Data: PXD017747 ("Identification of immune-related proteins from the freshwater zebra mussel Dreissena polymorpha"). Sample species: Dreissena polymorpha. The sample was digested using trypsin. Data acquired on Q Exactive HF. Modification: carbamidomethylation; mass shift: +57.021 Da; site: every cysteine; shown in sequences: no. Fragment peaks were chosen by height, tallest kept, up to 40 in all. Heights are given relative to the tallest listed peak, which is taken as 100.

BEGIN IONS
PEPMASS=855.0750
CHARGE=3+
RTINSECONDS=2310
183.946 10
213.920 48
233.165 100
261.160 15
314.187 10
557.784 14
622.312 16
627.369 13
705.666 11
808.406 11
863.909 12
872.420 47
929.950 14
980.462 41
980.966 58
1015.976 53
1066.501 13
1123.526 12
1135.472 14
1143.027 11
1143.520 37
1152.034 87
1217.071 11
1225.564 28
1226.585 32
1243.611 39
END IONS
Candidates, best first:
1) IFGNTATDEQKDEFPNEPAQRR 0.99
Elemental formula: C109H167N33O39 | Theoretical neutral mass: 2562.2099 Da | Precursor mass error: -2.6 ppm | Explained intensity: 88% | Protein: Formin-binding protein 1-like (DPMN_154553, A0A9D4FR11) | Position in protein: 334-355 | Protein's organism: Dreissena polymorpha | Precursor neutral mass: 2562.203 Da | Stretches of unproven order: E9-D12, F14-E17, P18-R22
Fragment matches: 233.165 = a2+ | 261.160 = b2+ | 314.187 = y5++ | 557.784 = y9++ | 622.312 = y10++ | 627.369 = y5+ | 863.909 = y14-NH3++ | 872.420 = y14++ | 929.950 = y15++ | 980.462 = y16++ | 980.966 = y16++ isotope | 1015.976 = y17++ | 1066.501 = y18++ | 1123.526 = y19++ | 1143.027 = y20-H2O++ | 1143.520 = y20-NH3++ | 1152.034 = y20++ | 1217.071 = y21-NH3++ | 1225.564 = y21++ | 1226.585 = y10-NH3+ | 1243.611 = y10+